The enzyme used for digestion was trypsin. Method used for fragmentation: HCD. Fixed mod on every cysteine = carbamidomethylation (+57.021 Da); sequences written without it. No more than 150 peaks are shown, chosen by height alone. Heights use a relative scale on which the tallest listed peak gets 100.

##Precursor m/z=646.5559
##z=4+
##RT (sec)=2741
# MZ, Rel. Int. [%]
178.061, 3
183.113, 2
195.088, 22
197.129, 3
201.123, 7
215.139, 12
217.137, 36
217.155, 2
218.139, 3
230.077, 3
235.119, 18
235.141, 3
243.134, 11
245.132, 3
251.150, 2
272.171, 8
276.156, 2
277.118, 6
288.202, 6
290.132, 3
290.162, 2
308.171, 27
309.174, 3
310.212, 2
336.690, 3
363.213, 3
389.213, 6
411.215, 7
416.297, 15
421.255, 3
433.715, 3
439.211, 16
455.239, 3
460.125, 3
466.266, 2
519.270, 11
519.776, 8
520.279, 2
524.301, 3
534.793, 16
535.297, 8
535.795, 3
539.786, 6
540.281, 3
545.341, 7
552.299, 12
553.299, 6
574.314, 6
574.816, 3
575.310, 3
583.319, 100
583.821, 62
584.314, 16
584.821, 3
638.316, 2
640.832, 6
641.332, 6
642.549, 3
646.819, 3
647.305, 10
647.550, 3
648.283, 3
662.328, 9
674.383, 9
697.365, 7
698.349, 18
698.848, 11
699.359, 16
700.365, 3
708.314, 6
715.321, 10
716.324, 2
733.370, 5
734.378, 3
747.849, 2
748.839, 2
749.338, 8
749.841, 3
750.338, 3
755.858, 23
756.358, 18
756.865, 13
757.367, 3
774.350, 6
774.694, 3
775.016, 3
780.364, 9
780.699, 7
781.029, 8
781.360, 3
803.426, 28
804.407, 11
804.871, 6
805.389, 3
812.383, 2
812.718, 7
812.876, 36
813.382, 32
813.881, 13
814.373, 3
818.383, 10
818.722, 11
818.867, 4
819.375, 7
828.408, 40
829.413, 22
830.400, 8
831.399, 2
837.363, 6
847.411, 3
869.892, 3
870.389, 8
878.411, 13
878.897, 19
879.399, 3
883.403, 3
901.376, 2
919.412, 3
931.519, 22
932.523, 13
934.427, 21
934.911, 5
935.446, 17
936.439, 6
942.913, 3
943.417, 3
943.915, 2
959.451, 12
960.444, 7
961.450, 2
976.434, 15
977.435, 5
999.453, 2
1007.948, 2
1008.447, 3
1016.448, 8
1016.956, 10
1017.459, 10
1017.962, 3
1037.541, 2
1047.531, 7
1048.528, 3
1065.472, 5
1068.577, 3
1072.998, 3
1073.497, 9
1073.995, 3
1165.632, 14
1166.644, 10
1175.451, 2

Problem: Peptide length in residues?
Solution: 21 residues in total.

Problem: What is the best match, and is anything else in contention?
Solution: MIGHIFEMNDDDPHKEEEIRK 0.99

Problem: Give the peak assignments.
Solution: y3 416.297, y4 545.341, y5 674.383, y6 803.426, y7 931.519, y7++ 466.266, y8 1068.577, y8++ 534.793, y9 1165.632, y9++ 583.319, y9+++ 389.213, y10++ 640.832, y11++ 698.349, y12++ 755.858, y13++ 812.876, y14++ 878.411, y15++ 942.913, y16++ 1016.448, y17++ 1072.998, y19+++ 780.364, b2 245.132, b4 439.211, b5 552.299, b7 828.408, b8 959.451, b9 1073.497, y9-H2O++ 574.314, y14-NH3++ 869.892, y16-NH3++ 1007.948, a2 217.137, a4 411.215, a5 524.301, int(GH) 195.088, int(EI-CO) 215.139, int(ND) 230.077, int(PH) 235.119, int(EI) 243.134, int(HI) 251.150, int(FE) 277.118, int(IGH) 308.171, int(PHK) 363.213, int(IGHI) 421.255, int(GHIF) 455.239, int(PHKEEE) 750.338, a2 M+1 218.139, int(IGH) M+1 309.174, y8++ M+1 535.297, y8++ M+2 535.795, b5 M+1 553.299, y9-H2O++ M+1 574.816, y9++ M+1 583.821, y10++ M+1 641.332, y11++ M+1 698.848, y12++ M+1 756.358, y12++ M+2 756.865, y12++ M+3 757.367, y19+++ M+1 780.699, y19+++ M+2 781.029, y19+++ M+3 781.360, y13++ M+1 813.382, y13++ M+2 813.881, b7 M+1 829.413, y7 M+1 932.523, y15++ M+1 943.417, y15++ M+2 943.915, y16-NH3++ M+1 1008.447, y16++ M+1 1016.956, y16++ M+2 1017.459, y16++ M+3 1017.962, y9 M+1 1166.644